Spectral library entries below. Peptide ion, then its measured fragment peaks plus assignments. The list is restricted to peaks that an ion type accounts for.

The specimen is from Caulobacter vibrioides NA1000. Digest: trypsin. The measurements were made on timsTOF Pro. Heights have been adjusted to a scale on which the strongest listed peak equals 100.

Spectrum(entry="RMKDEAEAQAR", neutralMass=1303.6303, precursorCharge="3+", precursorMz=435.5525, ions=[(229.1290, 4, "y2-NH3"), (246.1579, 7, "y2"), (257.1338, 5, "b4-H2O(2+)"), (260.1516, 6, "a2"), (266.1378, 9, "b4(2+)"), (288.1500, 21, "b2"), (357.1882, 14, "y3-NH3"), (366.1797, 8, "b6(2+)"), (374.2153, 36, "y3"), (399.2169, 9, "b3-NH3"), (416.2438, 13, "b3"), (428.2254, 5, "y4-NH3"), (445.2511, 100, "y4"), (514.2468, 8, "b4-NH3"), (531.2700, 48, "b4"), (556.2796, 31, "y5-H2O"), (574.2947, 79, "y5"), (632.3170, 11, "a5"), (642.3046, 4, "b5-H2O"), (643.2950, 8, "b5-NH3"), (645.3306, 52, "y6"), (660.3119, 16, "b5"), (703.3571, 24, "a6"), (713.3469, 7, "b6-H2O"), (731.3511, 9, "b6"), (756.3615, 5, "y7-H2O"), (774.3767, 8, "y7"), (843.3751, 5, "b7-NH3"), (889.4038, 4, "y8")])
Probability: 0.99